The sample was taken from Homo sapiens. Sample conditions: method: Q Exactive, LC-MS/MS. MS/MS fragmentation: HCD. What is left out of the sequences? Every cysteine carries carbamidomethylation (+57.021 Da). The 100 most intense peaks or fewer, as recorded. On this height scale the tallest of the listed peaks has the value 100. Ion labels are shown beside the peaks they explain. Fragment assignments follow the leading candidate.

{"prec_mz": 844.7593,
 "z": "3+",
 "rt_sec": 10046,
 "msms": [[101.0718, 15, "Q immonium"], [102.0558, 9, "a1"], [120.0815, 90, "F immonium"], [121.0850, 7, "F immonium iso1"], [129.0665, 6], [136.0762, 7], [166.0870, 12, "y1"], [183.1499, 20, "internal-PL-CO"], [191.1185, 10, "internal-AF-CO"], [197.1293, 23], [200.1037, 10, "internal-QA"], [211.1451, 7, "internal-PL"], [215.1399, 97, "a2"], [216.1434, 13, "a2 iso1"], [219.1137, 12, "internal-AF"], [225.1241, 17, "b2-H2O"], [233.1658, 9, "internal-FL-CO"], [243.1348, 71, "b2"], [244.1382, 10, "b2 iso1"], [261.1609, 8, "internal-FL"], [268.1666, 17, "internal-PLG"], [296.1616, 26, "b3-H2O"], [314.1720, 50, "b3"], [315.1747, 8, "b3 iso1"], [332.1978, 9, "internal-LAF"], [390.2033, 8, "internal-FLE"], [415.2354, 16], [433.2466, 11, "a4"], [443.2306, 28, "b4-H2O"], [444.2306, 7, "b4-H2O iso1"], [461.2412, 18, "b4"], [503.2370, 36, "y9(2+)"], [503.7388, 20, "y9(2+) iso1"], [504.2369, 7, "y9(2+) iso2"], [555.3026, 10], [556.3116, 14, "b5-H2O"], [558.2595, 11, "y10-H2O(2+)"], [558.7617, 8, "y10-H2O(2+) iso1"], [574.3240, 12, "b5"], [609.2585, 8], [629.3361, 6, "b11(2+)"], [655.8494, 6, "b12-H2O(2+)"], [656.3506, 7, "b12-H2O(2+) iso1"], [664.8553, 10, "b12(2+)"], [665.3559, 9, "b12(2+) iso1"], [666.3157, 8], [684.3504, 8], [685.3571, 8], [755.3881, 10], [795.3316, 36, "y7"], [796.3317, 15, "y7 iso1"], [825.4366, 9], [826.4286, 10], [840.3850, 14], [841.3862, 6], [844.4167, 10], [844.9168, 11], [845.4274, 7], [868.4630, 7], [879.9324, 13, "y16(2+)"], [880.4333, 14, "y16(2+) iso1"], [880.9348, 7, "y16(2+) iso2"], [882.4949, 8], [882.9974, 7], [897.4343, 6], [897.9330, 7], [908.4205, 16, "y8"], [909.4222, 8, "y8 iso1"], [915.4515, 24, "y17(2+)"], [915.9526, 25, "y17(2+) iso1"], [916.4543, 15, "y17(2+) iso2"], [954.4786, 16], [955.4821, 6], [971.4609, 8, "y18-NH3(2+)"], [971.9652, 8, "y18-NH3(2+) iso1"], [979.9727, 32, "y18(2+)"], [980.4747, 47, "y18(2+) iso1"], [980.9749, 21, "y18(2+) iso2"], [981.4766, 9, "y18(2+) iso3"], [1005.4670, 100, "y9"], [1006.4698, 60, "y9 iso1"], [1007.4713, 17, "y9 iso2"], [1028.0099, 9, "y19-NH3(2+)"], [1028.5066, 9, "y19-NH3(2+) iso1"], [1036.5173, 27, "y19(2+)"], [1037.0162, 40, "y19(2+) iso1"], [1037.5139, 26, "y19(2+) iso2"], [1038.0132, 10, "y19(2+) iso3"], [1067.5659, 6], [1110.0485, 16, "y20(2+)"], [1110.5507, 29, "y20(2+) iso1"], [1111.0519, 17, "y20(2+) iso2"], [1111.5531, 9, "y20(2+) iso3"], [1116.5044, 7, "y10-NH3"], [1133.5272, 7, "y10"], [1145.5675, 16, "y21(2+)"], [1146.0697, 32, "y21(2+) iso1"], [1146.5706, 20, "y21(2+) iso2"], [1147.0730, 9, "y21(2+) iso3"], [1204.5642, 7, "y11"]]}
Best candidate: ELAFLEAARQQAAQPLGERDGDF
Est. probability: 0.99
Protein: Ethanolamine-phosphate cytidylyltransferase (PCYT2, Q99447) | Observed mass: 2531.256 Da | Stretches of unproven order: E1-L2, A8-Q11, G17-D22